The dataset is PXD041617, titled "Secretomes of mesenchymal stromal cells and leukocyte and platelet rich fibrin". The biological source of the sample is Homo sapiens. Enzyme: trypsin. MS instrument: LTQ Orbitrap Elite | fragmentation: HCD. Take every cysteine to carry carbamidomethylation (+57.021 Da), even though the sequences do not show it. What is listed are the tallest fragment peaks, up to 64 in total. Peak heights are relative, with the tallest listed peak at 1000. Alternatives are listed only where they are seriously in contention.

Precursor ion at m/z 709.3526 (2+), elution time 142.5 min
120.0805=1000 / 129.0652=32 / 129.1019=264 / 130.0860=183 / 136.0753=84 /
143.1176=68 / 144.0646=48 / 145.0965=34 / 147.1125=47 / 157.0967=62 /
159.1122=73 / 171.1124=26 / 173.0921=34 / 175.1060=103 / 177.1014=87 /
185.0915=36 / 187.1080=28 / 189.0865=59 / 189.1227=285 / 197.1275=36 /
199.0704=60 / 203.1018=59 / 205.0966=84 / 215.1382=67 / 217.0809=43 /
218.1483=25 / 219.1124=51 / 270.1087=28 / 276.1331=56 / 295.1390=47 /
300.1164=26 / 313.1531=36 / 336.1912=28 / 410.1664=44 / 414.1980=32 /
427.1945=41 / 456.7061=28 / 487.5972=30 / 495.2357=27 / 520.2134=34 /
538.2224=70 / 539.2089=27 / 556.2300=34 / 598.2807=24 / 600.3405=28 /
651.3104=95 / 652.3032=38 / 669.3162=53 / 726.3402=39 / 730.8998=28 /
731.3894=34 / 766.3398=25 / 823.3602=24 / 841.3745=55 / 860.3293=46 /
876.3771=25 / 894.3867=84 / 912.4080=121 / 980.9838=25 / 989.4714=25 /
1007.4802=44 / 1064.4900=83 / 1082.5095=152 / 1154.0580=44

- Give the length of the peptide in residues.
  Peptide length = 15 residues.

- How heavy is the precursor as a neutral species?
  From (m/z − 1.00728) × 2 we get 1416.691 Da.

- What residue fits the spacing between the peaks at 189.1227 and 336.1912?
  Between the peaks lies a gap of 147.0685, matching phenylalanine (F), for which the residue mass is 147.0684.

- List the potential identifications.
  EGGPSQIGDALGFAV (0.99)

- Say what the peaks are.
  120.0805 -> F immonium, 157.0967 -> int PS-CO, 171.1124 -> y2-H2O+, 177.1014 -> int GF-CO, 185.0915 -> int PS, 189.1227 -> y2+, 205.0966 -> int GF, 219.1124 -> int FA, 276.1331 -> int GFA, 336.1912 -> y3+, 410.1664 -> b5-H2O+, 414.1980 -> int QIGD, 538.2224 -> b6-H2O+, 539.2089 -> b6-NH3+, 556.2300 -> b6+, 598.2807 -> int PSQIGD, 651.3104 -> b7-H2O+, 652.3032 -> b7-NH3+, 669.3162 -> b7+, 726.3402 -> b8+, 823.3602 -> b9-H2O+, 841.3745 -> b9+, 894.3867 -> b10-H2O+, 912.4080 -> b10+, 1007.4802 -> b11-H2O+, 1064.4900 -> b12-H2O+, 1082.5095 -> b12+

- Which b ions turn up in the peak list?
  b6, b7, b8, b9, b10 and b12.

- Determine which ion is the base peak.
  The annotation at m/z 120.0805 is F immonium, which stands for the immonium ion of phenylalanine.

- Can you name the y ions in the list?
  y2 and y3.